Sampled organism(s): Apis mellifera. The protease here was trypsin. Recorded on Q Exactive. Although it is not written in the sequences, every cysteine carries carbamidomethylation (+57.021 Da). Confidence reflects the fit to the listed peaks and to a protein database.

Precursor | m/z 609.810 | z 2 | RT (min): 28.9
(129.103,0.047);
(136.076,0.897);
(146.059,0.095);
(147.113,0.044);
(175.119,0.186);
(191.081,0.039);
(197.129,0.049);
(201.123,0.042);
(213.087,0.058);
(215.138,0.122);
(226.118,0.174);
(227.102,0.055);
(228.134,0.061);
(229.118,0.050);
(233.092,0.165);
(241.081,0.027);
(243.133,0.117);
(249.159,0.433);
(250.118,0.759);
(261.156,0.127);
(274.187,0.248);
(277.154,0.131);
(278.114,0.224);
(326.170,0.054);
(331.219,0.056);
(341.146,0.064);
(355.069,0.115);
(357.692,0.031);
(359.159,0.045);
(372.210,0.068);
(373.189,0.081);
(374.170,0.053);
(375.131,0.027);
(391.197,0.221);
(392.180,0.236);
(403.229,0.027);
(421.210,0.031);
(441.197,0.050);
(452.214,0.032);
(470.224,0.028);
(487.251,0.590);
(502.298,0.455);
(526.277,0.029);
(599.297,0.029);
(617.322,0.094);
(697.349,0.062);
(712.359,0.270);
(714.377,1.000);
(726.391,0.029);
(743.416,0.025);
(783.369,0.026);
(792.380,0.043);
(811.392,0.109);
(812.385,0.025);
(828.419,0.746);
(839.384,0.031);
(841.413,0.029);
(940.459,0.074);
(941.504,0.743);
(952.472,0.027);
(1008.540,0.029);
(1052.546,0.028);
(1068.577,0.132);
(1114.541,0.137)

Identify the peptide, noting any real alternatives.
#1 NYLNPDVEVR - 99%

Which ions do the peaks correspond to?
175.119: y1+, 274.187: y2+, 403.229: y3+, 502.298: y4+, 617.322: y5+, 714.377: y6+, 357.692: y6++, 828.419: y7+, 941.504: y8+, 278.114: b2+, 391.197: b3+, 697.349: y6-NH3+, 811.392: y7-NH3+, 373.189: b3-H2O+, 374.170: b3-NH3+, 250.118: a2+, 201.123: int VE-CO, 213.087: int PD, 228.134: int LN, 229.118: int VE, 249.159: int YL-CO, 277.154: int YL, 441.197: int PDVE, 136.076: immonium Y